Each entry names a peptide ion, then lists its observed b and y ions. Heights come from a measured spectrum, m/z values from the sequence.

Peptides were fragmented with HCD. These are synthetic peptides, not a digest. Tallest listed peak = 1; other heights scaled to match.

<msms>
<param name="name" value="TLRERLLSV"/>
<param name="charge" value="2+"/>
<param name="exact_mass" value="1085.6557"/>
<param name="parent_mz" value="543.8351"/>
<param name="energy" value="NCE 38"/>
<peak_mz>118.086 205.118 215.139 318.202 328.696 371.240 385.238 436.769 441.780 485.296 493.311 500.283 587.388 656.384 716.430 769.468 872.531 882.552 969.584</peak_mz>
<height>0.322 1.000 0.210 0.025 0.714 0.372 0.218 0.125 0.304 0.522 0.170 0.153 0.244 0.034 0.495 0.014 0.038 0.020 0.100</height>
<assignment>"y1" "y2" "b2" "y3" "b5 2+" "b3" "b6 2+" "y7 2+" "b7 2+" "b8 2+" "y8 2+" "b4" "y5" "b5" "y6" "b6" "y7" "b7" "b8"</assignment>
</msms>

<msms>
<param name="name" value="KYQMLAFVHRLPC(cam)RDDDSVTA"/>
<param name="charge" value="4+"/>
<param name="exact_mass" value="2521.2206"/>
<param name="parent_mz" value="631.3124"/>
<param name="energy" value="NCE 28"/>
<peak_mz>191.103 292.166 420.224 551.265 637.845 639.331 664.349 716.016 735.386 745.026 771.360 778.049 811.732 820.894 894.428 929.947 1117.036</peak_mz>
<height>0.605 0.043 0.029 0.050 0.019 0.020 0.027 0.149 0.059 0.614 0.045 1.000 0.323 0.046 0.031 0.024 0.043</height>
<assignment>"y2" "b2" "b3" "b4" "b10 2+" "b15 3+" "b5" "b17 3+" "b6" "b18 3+" "y13 2+" "b19 3+" "b20 3+" "y14 2+" "y15 2+" "y16 2+" "b18 2+"</assignment>
</msms>

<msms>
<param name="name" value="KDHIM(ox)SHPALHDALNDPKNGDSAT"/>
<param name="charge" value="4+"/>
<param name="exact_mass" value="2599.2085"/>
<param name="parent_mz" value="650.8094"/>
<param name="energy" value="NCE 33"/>
<peak_mz>120.066 191.103 244.129 381.188 428.549 433.203 466.891 490.570 494.272 517.248 573.790 604.621 641.308 642.319 692.321 699.833 728.340 735.351 789.374 791.893 848.915 865.398 906.428 954.955 1033.488 1146.572</peak_mz>
<height>1.000 0.108 0.093 0.107 0.047 0.112 0.472 0.128 0.072 0.129 0.097 0.103 0.037 0.157 0.046 0.177 0.062 0.195 0.190 0.072 0.053 0.191 0.256 0.056 0.040 0.058</height>
<assignment>"y1" "y2" "b2" "b3" "b11 3+" "b7 2+" "b12 3+" "b13 3+" "b4" "b9 2+" "b10 2+" "b16 3+" "b5" "b11 2+" "y7" "b12 2+" "b6" "b13 2+" "y8" "b14 2+" "b15 2+" "b7" "b16 2+" "b17 2+" "b9" "b10"</assignment>
</msms>

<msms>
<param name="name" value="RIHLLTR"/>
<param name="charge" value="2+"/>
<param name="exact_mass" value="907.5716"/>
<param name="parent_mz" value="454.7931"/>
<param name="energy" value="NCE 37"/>
<peak_mz>175.119 260.671 270.192 276.167 317.213 320.200 376.742 389.251 407.251 502.335 520.335 633.419 639.394 734.467 752.478</peak_mz>
<height>1.000 0.113 0.076 0.128 0.054 0.305 0.045 0.180 0.392 0.371 0.344 0.195 0.555 0.127 0.381</height>
<assignment>"y1" "b4 2+" "b2" "y2" "b5 2+" "y5 2+" "y6 2+" "y3" "b3" "y4" "b4" "b5" "y5" "b6" "y6"</assignment>
</msms>

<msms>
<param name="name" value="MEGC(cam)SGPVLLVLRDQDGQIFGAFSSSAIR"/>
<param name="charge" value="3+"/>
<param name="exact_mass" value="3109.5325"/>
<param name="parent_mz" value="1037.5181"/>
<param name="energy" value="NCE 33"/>
<peak_mz>175.119 261.090 318.112 478.142 533.304 620.336 728.365 767.405 838.442 895.463 927.958 931.401 984.500 1034.035 1042.532 1090.577 1147.119 1155.616 1196.653 1245.179 1273.690 1317.206 1340.696 1397.221 1698.808</peak_mz>
<height>0.492 0.574 0.423 0.110 0.135 0.281 0.061 0.322 0.156 0.704 0.109 0.067 0.338 0.478 1.000 0.639 0.609 0.355 0.216 0.773 0.961 0.725 0.701 0.181 0.094</height>
<assignment>"y1" "b2" "b3" "b4" "y5" "y6" "y14 2+" "y7" "y8" "y9" "y17 2+" "b9" "y18 2+" "y19 2+" "y10" "y20 2+" "y21 2+" "y11" "y22 2+" "y23 2+" "y24 2+" "y25 2+" "y13" "y26 2+" "y16"</assignment>
</msms>

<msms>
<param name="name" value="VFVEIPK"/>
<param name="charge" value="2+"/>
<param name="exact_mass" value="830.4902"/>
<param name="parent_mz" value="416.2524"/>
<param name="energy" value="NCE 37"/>
<peak_mz>147.113 244.166 247.144 346.213 357.250 475.255 486.292 585.361 732.429</peak_mz>
<height>0.114 1.000 0.280 0.008 0.082 0.003 0.038 0.067 0.024</height>
<assignment>"y1" "y2" "b2" "b3" "y3" "b4" "y4" "y5" "y6"</assignment>
</msms>

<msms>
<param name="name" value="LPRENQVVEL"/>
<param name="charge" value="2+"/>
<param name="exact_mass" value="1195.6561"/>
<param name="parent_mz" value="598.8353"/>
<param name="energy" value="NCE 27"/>
<peak_mz>132.102 261.145 360.213 369.698 419.233 459.281 468.767 496.288 533.288 542.293 610.331 738.389 837.458 936.526 1065.569 1083.579</peak_mz>
<height>0.086 0.176 0.093 0.240 0.437 0.012 0.188 0.017 0.221 0.013 0.025 0.277 0.731 1.000 0.192 0.021</height>
<assignment>"y1" "y2" "y3" "b6 2+" "b7 2+" "y4" "b8 2+" "b4" "b9 2+" "y9 2+" "b5" "b6" "b7" "b8" "b9" "y9"</assignment>
</msms>

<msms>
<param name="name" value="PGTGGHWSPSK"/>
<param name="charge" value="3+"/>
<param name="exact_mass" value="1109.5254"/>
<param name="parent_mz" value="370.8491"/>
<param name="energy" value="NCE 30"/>
<peak_mz>147.113 155.081 166.102 234.145 254.119 256.129 313.151 331.198 347.159 370.172 371.188 390.675 399.698 418.230 428.209 439.201 478.733 507.231 507.244 604.309 693.310 741.368 780.342 798.389 855.411</peak_mz>
<height>0.514 0.246 0.008 0.427 0.184 0.047 0.022 1.000 0.119 0.129 0.326 0.275 0.102 0.587 0.258 0.037 0.210 0.717 0.717 0.388 0.037 0.070 0.147 0.041 0.202</height>
<assignment>"y1" "b2" "y3 2+" "y2" "b6 2+" "b3" "b4" "y3" "b7 2+" "b5" "y6 2+" "b8 2+" "y7 2+" "y4" "y8 2+" "b9 2+" "y9 2+" "b6" "y10 2+" "y5" "b7" "y6" "b8" "y7" "y8"</assignment>
</msms>

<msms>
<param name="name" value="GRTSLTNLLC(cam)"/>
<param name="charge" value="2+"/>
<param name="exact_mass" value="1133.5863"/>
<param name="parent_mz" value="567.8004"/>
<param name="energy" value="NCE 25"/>
<peak_mz>179.048 292.133 365.696 405.217 422.238 478.780 515.294 730.384 843.468 956.552</peak_mz>
<height>0.876 0.346 0.055 0.048 0.294 0.057 0.039 0.235 0.800 1.000</height>
<assignment>"y1" "y2" "b7 2+" "y3" "b8 2+" "b9 2+" "b5" "b7" "b8" "b9"</assignment>
</msms>

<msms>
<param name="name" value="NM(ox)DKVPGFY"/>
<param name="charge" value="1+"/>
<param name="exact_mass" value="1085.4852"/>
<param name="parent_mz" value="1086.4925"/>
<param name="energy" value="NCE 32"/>
<peak_mz>262.086 329.150 377.113 483.224 505.208 582.292 604.276</peak_mz>
<height>0.717 0.058 0.449 0.262 0.575 0.059 1.000</height>
<assignment>"b2" "y2" "b3" "y4" "b4" "y5" "b5"</assignment>
</msms>

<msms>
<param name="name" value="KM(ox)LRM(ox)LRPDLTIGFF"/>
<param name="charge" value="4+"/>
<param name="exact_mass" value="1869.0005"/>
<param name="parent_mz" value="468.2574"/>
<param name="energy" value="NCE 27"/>
<peak_mz>166.086 313.155 391.879 429.574 463.256 500.951 519.958 587.315 643.857 694.381 750.923 779.434</peak_mz>
<height>0.645 0.055 0.008 0.007 0.129 0.023 0.149 0.045 0.046 0.417 0.053 1.000</height>
<assignment>"y1" "y2" "b9 3+" "b10 3+" "b11 3+" "b12 3+" "b13 3+" "b9 2+" "b10 2+" "b11 2+" "b12 2+" "b13 2+"</assignment>
</msms>

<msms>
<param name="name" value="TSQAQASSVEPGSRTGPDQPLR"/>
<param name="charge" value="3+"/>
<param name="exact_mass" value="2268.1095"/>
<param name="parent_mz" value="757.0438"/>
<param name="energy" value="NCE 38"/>
<peak_mz>175.119 189.087 317.146 385.256 388.183 513.314 640.839 705.360 798.410 841.926 877.445 941.474 976.993</peak_mz>
<height>0.315 0.096 0.227 0.102 0.209 1.000 0.926 0.121 0.262 0.859 0.869 0.560 0.559</height>
<assignment>"y1" "b2" "b3" "y3" "b4" "y4" "y12 2+" "y13 2+" "y15 2+" "y16 2+" "y17 2+" "y18 2+" "y19 2+"</assignment>
</msms>